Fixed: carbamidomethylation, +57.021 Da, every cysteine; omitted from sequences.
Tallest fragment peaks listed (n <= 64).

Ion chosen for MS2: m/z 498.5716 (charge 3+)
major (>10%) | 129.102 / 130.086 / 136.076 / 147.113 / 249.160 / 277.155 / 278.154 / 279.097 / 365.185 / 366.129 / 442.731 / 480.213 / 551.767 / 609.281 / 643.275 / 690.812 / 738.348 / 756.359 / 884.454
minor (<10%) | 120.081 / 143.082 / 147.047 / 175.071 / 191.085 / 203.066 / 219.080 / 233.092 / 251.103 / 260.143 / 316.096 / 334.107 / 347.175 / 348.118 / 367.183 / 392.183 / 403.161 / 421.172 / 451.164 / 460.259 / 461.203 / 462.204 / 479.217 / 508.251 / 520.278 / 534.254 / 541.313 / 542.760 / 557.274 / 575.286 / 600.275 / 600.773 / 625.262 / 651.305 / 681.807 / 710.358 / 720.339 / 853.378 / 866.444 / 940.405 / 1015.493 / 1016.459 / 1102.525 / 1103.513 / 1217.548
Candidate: LYFADQLYDSMK (confidence 99%)
Chemical formula: C69H100N14O21S
Mass error: +1.4 ppm
Cleavages seen: 8 of 11
Neutral mass: 1492.693 Da
What each peak is: F immonium at 120.081, y1-H2O at 129.102, y1-NH3 at 130.086, Y immonium at 136.076, y1 at 147.113, internal-DS-CO at 175.071, internal-SM-CO at 191.085, internal-DS at 203.066, internal-SM at 219.080, a2 at 249.160, internal-YD-CO at 251.103, y2-H2O at 260.143, b2 at 277.155, y2 at 278.154, internal-YD at 279.097, internal-DSM-H2O at 316.096, internal-DSM at 334.107, y3-H2O at 347.175, internal-YDS-H2O at 348.118, y3 at 365.185, internal-YDS at 366.129, internal-LYD at 392.183, y4-H2O at 462.204, internal-LYDS at 479.217, y4 at 480.213, y10-H2O^2 at 600.275, y10-H2O^2 M+1 at 600.773, y10^2 at 609.281, y5-H2O at 625.262, y5 at 643.275, y11-H2O^2 at 681.807, y11^2 at 690.812, b6-H2O at 720.339, b6 at 738.348, y6 at 756.359, y10 at 1217.548

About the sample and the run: Sample origin: Homo sapiens. These are HCD spectra.